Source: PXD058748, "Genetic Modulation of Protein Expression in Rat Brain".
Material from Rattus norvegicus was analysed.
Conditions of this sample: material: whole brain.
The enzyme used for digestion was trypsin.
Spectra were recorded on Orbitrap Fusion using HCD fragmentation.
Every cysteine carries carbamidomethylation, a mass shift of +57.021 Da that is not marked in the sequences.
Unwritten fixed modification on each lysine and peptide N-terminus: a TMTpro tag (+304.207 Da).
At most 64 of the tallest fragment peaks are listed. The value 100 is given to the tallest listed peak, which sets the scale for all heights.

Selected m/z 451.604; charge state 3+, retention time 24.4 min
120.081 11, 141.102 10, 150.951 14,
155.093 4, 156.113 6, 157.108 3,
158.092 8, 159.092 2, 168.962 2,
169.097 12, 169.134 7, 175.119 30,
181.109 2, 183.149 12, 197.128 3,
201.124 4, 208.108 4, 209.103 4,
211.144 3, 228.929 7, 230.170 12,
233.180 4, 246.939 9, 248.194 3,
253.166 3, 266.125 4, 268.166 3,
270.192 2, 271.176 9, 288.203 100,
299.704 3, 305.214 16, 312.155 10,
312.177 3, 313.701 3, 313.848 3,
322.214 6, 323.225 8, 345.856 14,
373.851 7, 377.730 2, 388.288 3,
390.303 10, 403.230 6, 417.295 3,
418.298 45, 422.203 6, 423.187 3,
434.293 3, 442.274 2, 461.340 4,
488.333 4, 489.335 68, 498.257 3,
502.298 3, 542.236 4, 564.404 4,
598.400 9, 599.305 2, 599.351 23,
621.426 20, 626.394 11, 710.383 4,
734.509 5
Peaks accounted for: 288.20 [y2], 489.34 [b2], 418.30 [b1], 175.12 [y1], 599.35 [y5], 305.21 [intact tag], 626.39 [b3], 312.16 [internal PVD], 390.30 [a1], 598.40 [a3], 271.18 [y2-NH3], 158.09 [y1-NH3], 169.13 [internal PV-CO], 403.23 [y3], 266.13 [internal HQ], 461.34 [a2], 710.38 [y6-NH3], 209.10 [internal AH], 197.13 [internal PV], 313.70 [b3++], 157.11 [y1-H2O], 502.30 [y4], 377.73 [b4++], 270.19 [y2-H2O], 181.11 [internal AH-CO]
Best hit: LAHQPVDLR - 0.99
Elemental formula: C54[13C]7H102N16[15N]2O16 | Share of listed intensity explained: 62% | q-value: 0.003 | Observed mass: 1351.790 Da